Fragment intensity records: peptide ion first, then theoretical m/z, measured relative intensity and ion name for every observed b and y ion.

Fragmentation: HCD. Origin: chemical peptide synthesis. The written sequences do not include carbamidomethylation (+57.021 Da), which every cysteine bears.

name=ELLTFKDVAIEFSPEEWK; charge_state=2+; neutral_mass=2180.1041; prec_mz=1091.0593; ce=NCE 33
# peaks
mz=243.134, i=739, annotation=b2 | mz=333.192, i=498, annotation=y2 | mz=356.218, i=304, annotation=b3 | mz=688.330, i=1000, annotation=y5 |
mz=725.348, i=194, annotation=y12++ | mz=775.362, i=301, annotation=y6 | mz=847.456, i=187, annotation=b7 | mz=922.430, i=259, annotation=y7 |
mz=1051.473, i=606, annotation=y8 | mz=1164.557, i=314, annotation=y9 | mz=1235.594, i=300, annotation=y10 | mz=1449.690, i=433, annotation=y12

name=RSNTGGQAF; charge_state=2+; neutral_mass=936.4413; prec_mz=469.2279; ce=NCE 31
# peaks
mz=166.086, i=872, annotation=y1 | mz=237.123, i=369, annotation=y2 | mz=258.630, i=79, annotation=b5++ | mz=287.141, i=155, annotation=b6++ |
mz=459.231, i=61, annotation=b4 | mz=516.253, i=293, annotation=b5 | mz=573.274, i=341, annotation=b6 | mz=701.333, i=1000, annotation=b7 |
mz=772.370, i=379, annotation=b8

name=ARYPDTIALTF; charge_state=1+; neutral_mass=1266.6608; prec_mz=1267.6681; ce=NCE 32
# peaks
mz=228.146, i=92, annotation=b2 | mz=391.209, i=88, annotation=b3 | mz=603.289, i=1000, annotation=b5 | mz=704.336, i=46, annotation=b6 |
mz=877.467, i=59, annotation=y8 | mz=1001.541, i=55, annotation=b9 | mz=1102.589, i=83, annotation=b10

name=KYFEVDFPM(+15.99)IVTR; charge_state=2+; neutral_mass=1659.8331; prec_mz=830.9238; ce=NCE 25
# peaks
mz=175.119, i=109, annotation=y1 | mz=276.167, i=138, annotation=y2 | mz=292.166, i=493, annotation=b2 | mz=375.235, i=152, annotation=y3 |
mz=439.234, i=280, annotation=b3 | mz=488.319, i=58, annotation=y4 | mz=568.277, i=368, annotation=b4 | mz=667.345, i=569, annotation=b5 |
mz=732.407, i=747, annotation=y6 | mz=766.876, i=161, annotation=y12++ | mz=782.372, i=594, annotation=b6 | mz=879.476, i=876, annotation=y7 |
mz=929.440, i=334, annotation=b7 | mz=994.503, i=1000, annotation=y8 | mz=1093.571, i=502, annotation=y9 | mz=1222.614, i=274, annotation=y10 |
mz=1369.682, i=421, annotation=y11

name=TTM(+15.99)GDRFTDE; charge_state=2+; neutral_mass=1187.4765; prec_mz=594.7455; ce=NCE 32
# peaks
mz=148.060, i=184, annotation=y1 | mz=203.103, i=267, annotation=b2 | mz=263.087, i=230, annotation=y2 | mz=364.135, i=45, annotation=y3 |
mz=413.182, i=14, annotation=b7++ | mz=493.698, i=65, annotation=y8++ | mz=511.203, i=19, annotation=y4 | mz=521.219, i=22, annotation=b9++ |
mz=544.222, i=115, annotation=y9++ | mz=667.305, i=87, annotation=y5 | mz=678.288, i=47, annotation=b6 | mz=782.332, i=80, annotation=y6 |
mz=825.356, i=76, annotation=b7 | mz=839.353, i=1000, annotation=y7 | mz=926.404, i=66, annotation=b8 | mz=986.388, i=693, annotation=y8 |
mz=1041.431, i=67, annotation=b9 | mz=1087.436, i=51, annotation=y9

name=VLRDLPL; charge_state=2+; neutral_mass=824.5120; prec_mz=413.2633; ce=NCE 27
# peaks
mz=132.102, i=3, annotation=y1 | mz=213.160, i=13, annotation=b2 | mz=229.155, i=664, annotation=y2 | mz=242.648, i=20, annotation=b4++ |
mz=299.190, i=49, annotation=b5++ | mz=342.239, i=4, annotation=y3 | mz=347.716, i=209, annotation=b6++ | mz=369.261, i=17, annotation=b3 |
mz=484.288, i=241, annotation=b4 | mz=597.372, i=1000, annotation=b5 | mz=613.367, i=113, annotation=y5 | mz=694.425, i=3, annotation=b6 |
mz=726.451, i=97, annotation=y6

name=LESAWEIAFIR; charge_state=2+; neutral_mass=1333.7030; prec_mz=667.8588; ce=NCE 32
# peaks
mz=175.119, i=165, annotation=y1 | mz=243.134, i=614, annotation=b2 | mz=288.203, i=68, annotation=y2 | mz=330.166, i=203, annotation=b3 |
mz=401.203, i=40, annotation=b4 | mz=435.271, i=165, annotation=y3 | mz=467.761, i=31, annotation=y7++ | mz=506.309, i=370, annotation=y4 |
mz=587.282, i=51, annotation=b5 | mz=619.393, i=513, annotation=y5 | mz=716.325, i=34, annotation=b6 | mz=748.435, i=713, annotation=y6 |
mz=829.409, i=5, annotation=b7 | mz=934.515, i=750, annotation=y7 | mz=1005.552, i=253, annotation=y8 | mz=1092.584, i=1000, annotation=y9 |
mz=1221.626, i=109, annotation=y10

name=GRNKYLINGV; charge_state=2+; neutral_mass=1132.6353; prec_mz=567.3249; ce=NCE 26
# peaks
mz=118.086, i=123, annotation=y1 | mz=175.108, i=231, annotation=y2 | mz=289.151, i=552, annotation=y3 | mz=423.253, i=490, annotation=b7++ |
mz=456.268, i=151, annotation=b4 | mz=480.275, i=465, annotation=b8++ | mz=508.785, i=286, annotation=b9++ | mz=619.331, i=232, annotation=b5 |
mz=732.415, i=467, annotation=b6 | mz=845.499, i=1000, annotation=b7